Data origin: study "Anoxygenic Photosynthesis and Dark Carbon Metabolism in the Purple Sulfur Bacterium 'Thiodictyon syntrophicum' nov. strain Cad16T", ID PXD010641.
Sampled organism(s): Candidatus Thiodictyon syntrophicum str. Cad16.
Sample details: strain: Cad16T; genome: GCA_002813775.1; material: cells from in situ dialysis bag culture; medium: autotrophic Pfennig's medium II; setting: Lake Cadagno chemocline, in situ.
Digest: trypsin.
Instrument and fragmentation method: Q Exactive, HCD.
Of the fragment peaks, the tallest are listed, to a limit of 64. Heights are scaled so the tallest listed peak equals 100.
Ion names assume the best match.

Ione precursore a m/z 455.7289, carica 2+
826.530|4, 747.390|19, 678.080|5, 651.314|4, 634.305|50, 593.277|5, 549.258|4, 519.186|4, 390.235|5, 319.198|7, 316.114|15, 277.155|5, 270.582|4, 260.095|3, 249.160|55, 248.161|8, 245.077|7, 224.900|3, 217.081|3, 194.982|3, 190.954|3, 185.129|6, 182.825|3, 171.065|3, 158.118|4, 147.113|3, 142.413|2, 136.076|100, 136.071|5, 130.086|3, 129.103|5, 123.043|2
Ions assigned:
y1	147.113
y2	248.161
y3	319.198
y4	390.235
y6	634.305
y7	747.390
b2	277.155
y1-18	129.103
y1-17	130.086
a2	249.160
int(DE-28)	217.081
int(DE)	245.077
int(DEA)	316.114
immonium Y	136.076
Call: YLDEAATK
Conf.: 0.99
PTMs: none | Precursor error: -1.2 ppm | Share of listed intensity explained: 81% | Backbone bonds with an ion: 6 of 7 | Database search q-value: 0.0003 | Protein's organism: Candidatus Thiodictyon | Observed mass: 909.443 Da | Stretches of unproven order: D3-E4